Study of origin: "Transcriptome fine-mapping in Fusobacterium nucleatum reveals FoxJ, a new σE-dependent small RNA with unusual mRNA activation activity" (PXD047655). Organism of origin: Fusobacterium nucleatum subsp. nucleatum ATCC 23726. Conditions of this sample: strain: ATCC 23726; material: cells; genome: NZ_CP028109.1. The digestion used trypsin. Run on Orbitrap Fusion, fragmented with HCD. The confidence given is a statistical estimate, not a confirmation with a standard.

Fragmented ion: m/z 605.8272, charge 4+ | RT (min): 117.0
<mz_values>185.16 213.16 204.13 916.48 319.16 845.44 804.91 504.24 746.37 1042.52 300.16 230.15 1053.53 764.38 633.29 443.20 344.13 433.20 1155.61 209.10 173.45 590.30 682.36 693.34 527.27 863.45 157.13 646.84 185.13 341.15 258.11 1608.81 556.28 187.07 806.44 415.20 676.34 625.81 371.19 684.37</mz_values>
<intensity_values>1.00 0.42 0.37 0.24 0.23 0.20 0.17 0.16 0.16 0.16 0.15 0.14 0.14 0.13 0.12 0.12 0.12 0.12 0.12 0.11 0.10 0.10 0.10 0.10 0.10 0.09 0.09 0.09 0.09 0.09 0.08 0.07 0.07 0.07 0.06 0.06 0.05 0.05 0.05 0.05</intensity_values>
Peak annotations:
mz,ion
185.16,a2
213.16,b2
204.13,y2
916.48,y9
319.16,y3
845.44,y8
804.91,y15^2
504.24,y5
746.37,y7
300.16,int IAD
230.15,int TK
1053.53,y10
633.29,y6
443.20,int PMDV
344.13,int PMD
433.20,y4
1155.61,b11
209.10,int HA
693.34,int PMDVLH
527.27,y10^2
157.13,int IA-28
185.13,int IA
258.11,int ADA
1608.81,y15
556.28,int PMDVL
187.07,int AD
415.20,y4-18
371.19,int IADA
ID: IVIADATKPMDVLHAVLEANDGK
Estimated confidence: 0.99
Formula: C106H178N28O34S
Precursor mass error: +0.7 ppm
Explained intensity: 82%
Species: Fusobacterium nucleatum
Residues whose order the peaks leave open: I1-V2, I3-K8, P9-D11, V12-L13, G22-K23